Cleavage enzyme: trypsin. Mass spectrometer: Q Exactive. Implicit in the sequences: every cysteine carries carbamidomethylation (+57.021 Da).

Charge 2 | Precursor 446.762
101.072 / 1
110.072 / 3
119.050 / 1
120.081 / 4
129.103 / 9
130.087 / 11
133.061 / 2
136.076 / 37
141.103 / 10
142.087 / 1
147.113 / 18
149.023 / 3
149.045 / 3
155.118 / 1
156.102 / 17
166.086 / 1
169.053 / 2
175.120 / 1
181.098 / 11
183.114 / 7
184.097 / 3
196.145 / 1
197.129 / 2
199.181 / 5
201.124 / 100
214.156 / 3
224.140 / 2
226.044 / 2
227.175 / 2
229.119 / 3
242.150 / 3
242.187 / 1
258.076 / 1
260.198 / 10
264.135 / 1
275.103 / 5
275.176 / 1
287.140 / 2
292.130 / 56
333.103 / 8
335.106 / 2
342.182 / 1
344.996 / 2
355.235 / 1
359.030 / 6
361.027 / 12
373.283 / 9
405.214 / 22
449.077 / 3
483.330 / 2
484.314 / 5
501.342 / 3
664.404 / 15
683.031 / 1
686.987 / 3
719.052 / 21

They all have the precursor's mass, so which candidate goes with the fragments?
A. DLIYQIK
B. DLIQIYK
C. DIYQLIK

Option C. Match counts for b and y ions: 4 for A, 3 for B and 6 for C.

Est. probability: 0.98
Identified fragments: y1 (147.113) | y2 (260.198) | y3 (373.283) | y4 (501.342) | y5 (664.404) | b2 (229.119) | y1-18 (129.103) | y1-17 (130.087) | y2-18 (242.187) | y4-18 (483.330) | y4-17 (484.314) | a2 (201.124) | int. LI-28 (199.181) | int. QL-28 (214.156) | int. LI (227.175) | int. QL (242.150) | int. YQ-28 (264.135) | int. YQ (292.130) | int. QLI (355.235) | int. IYQ (405.214) | immonium Q (101.072) | immonium Y (136.076)